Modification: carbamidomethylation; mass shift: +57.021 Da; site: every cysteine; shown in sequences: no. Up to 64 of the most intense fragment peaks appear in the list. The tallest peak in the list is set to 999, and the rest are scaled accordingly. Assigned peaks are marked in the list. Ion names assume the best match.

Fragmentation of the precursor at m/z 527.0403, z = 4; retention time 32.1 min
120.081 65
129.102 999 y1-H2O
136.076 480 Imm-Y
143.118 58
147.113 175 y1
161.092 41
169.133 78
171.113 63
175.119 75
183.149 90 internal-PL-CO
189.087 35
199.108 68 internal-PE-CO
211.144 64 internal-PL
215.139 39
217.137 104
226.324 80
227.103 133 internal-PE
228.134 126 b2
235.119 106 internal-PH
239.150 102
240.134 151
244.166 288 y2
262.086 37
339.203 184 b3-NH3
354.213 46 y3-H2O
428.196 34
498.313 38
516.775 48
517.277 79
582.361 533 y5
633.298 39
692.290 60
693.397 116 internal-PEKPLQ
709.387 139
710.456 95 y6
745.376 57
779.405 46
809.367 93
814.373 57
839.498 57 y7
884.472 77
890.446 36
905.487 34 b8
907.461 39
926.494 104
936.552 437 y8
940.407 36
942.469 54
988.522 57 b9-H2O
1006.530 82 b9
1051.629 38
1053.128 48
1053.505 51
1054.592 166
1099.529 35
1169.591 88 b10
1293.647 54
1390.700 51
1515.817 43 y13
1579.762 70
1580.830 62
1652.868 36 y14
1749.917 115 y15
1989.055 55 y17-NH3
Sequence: VQKPHTDVTYPEKPLQPK
Match probability: 99%
Mods: none | Molecular formula: C96H153N25O28 | Precursor mass error: +0.2 ppm | Explained intensity: 64% | Bond coverage: 12 of 17 | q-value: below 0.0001 | Taxon: Rattus norvegicus | Precursor neutral mass: 2104.132 Da | Order not shown by the fragments: V1-Q2, T6-V8, P14-Q16

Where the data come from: The specimen is from Rattus norvegicus. Digested with trypsin. Acquired on Orbitrap Exploris 480.